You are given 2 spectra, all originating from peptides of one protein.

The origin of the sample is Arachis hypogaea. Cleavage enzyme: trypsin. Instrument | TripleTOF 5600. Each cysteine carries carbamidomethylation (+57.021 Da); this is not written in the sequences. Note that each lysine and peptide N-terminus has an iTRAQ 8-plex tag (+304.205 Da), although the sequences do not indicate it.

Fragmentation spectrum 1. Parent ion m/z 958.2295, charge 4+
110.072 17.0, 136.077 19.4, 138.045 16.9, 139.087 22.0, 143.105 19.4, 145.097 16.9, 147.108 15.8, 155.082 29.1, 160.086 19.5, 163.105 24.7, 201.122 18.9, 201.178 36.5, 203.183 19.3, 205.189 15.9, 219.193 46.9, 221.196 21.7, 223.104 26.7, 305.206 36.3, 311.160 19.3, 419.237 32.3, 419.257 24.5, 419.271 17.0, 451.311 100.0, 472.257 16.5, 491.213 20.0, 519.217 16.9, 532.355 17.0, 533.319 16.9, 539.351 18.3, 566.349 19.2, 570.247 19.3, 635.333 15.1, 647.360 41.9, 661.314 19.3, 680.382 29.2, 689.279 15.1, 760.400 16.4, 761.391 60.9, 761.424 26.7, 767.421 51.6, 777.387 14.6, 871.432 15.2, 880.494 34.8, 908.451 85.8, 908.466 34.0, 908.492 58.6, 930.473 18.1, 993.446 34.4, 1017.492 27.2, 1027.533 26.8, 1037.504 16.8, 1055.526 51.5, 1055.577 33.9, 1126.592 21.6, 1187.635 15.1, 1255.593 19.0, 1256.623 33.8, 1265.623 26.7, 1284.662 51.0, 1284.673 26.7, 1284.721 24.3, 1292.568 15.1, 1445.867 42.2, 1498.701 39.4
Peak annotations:
m/z 451.311: y1 +K
m/z 566.349: y2 +D
m/z 680.382: y3 +N
m/z 767.421: y4 +S
m/z 930.473: y5 +Y
m/z 1187.635: y8 +GIS
m/z 1284.673: y9 +P
m/z 419.257: b1 +N
m/z 647.360: b3 +ID
m/z 761.424: b4 +N
m/z 908.466: b5 +F
m/z 1055.526: b6 +F
m/z 1126.592: b7 +A
m/z 1498.701: b10 +ENE
m/z 1027.533: y16-H2O++
m/z 110.072: imm H
m/z 136.077: imm Y
Likeliest peptide: NIDNFFAENEM[+15.9949]LAFSM[+15.9949]HVVPGISYSNDK
Posterior probability: 0.95

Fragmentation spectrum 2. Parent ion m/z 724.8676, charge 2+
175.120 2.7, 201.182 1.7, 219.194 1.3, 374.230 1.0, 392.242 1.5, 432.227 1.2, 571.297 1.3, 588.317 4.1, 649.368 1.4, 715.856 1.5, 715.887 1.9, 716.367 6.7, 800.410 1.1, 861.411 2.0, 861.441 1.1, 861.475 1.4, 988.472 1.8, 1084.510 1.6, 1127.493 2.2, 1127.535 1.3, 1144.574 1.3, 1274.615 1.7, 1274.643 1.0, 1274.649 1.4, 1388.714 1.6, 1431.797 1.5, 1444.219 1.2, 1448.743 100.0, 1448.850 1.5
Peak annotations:
m/z 175.120: y1 +R
m/z 432.227: y3 +QE
m/z 588.317: y4 +R
m/z 800.410: y6 +PD
m/z 392.242: b1 +S
m/z 649.368: b3 +WA
m/z 861.441: b5 +PD
m/z 1274.643: b8 +RQE
m/z 571.297: y4-NH3
m/z 715.887: precursor-H2O++
m/z 716.367: precursor-NH3++
Likeliest peptide: SWAPDRQER
Posterior probability: 0.99

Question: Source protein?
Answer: Catalase (Ahy_A08g037744, A0A445BRP0).

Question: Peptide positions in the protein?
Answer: NIDNFFAENEMLAFSMHVVPGISYSNDK (311-338), SWAPDRQER (436-444).

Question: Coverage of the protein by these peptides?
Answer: 37 of the 491 residues, or 8%.